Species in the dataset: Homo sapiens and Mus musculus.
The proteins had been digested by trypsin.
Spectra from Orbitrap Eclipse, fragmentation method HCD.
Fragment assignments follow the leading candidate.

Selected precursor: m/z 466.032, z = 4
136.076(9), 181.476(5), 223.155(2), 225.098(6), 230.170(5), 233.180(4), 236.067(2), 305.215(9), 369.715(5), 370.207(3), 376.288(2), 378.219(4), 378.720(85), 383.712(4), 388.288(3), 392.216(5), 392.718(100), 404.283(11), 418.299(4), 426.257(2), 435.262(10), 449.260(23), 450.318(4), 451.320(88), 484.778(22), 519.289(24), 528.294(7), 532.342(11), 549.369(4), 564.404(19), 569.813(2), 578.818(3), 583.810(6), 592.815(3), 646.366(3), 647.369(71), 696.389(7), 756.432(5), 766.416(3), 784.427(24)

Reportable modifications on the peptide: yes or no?
Yes. Reportable: a TMTpro tag on the N-terminus and a TMTpro tag on K11.

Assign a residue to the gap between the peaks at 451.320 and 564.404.
With a residue mass of 113.084, leucine or isoleucine (L/I) matches the gap of 113.084.

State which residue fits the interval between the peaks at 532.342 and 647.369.
gap=115.027; residue=aspartate (D); residue mass=115.027

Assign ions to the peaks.
ion	m/z
y1 +K(+304.21)	451.320
y2 +L	564.404
b1 +(+304.21)-V	404.283
b2 +Q	532.342
b3 +D	647.369
b4 +H	784.427
b4++	392.718
b5++ +I	449.260
b6++ +A	484.778
b7++ +S	528.294
b8++ +E	592.815
b4-H2O	766.416
b4-H2O++	383.712
b7-H2O++	519.289
b8-H2O++	583.810
a1	376.288
a4	756.432
whole tag	305.215

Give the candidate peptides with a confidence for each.
#1 (+304.21)-VQDHIASELLK(+304.21)	99%

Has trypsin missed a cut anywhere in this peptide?
No missed sites.